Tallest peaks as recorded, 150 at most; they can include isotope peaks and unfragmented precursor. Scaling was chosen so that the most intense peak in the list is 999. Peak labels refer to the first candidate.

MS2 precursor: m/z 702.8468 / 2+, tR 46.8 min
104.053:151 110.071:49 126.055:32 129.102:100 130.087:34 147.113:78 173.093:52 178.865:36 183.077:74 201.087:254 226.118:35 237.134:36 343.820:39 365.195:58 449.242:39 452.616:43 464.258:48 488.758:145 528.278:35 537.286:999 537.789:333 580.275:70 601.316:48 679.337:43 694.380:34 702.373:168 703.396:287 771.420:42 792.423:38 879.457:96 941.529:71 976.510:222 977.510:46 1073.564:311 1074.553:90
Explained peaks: immonium M 104.05, y(1)-H2O 129.10, y(1)-NH3 130.09, y(1) 147.11, a(2) 173.09, b(2)-H2O 183.08, b(2) 201.09, y(9)^2+ 488.76, y(10)-H2O^2+ 528.28, y(10)^2+ 537.29, y(10)^2+ isotope 537.79, y(5) 580.28, y(6) 679.34, y(7) 792.42, y(8) 879.46, y(9) 976.51, y(9) isotope 977.51, y(10) 1073.56
Proposed peptide: EAMPPSIVMSSQK
Confidence: very high, 99%
Molecular formula: C59H101N15O20S2
Calculated mass: 1403.6789 Da
Precursor error: +0.1 ppm
Explained intensity: 73%
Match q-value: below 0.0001
Protein's organism: Bos taurus
Order taken from the database: E1-A2, M9-Q12
Further peaks fit a co-eluting peptide: LNHVAVAVPDLEK (2+), giving b(3) 365.20, b(4) 464.26, y(5) 601.32, y(7) 771.42, y(9) 941.53

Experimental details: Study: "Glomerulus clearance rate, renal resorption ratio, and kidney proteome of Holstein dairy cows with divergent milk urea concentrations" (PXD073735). Sample source (organism): Bos taurus. Conditions of this sample: strain: German Holstein; material: kidney cortex and medulla; medium: total mixed ration, 15% crude protein. Digestion enzyme: trypsin. Instrument: Q Exactive HF.